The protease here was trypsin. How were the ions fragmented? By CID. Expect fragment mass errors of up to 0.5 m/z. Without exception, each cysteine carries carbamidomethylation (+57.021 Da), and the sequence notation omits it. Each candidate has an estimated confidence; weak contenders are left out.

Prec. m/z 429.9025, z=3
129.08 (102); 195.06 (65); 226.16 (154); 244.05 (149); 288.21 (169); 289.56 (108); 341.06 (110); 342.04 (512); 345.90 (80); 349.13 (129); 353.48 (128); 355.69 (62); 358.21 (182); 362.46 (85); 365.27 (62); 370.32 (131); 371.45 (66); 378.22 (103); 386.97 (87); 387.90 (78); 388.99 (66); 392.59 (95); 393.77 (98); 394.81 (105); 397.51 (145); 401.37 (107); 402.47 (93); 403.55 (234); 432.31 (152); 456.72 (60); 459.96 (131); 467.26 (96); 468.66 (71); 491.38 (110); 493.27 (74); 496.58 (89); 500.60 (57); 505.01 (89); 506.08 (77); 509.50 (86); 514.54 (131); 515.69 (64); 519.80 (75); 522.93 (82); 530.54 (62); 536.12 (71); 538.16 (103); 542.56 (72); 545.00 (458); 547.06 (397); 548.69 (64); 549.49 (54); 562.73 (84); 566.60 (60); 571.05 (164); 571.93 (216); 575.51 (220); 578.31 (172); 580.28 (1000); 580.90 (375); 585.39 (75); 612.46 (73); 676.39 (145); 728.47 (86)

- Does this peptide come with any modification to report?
  No modification to report.

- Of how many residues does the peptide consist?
  It contains 12 residues.

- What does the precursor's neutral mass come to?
  1286.686 Da, i.e. (m/z − 1.00728) × 3.

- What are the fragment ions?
  y4: 432.31
y6 +ED: 676.39
y8^2 +NK: 459.96
y9^2 +V: 509.50
y10^2 +A: 545.00
y11^2 +A: 580.28
b4: 370.32
b6 +NK: 612.46
b10^2: 522.93
y2-18: 226.16
b5-17: 467.26
b7-18^2: 362.46

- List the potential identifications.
  1. KAAVNKEDTSPK (99%)

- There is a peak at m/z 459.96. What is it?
  The peak at m/z 459.96 belongs to y8^2, i.e. the last 8 residues (NKEDTSPK), charge 2+.

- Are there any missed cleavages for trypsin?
  Missed cleavage count: 2; located after K1 and K6.

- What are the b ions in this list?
  b4, b6 and b10.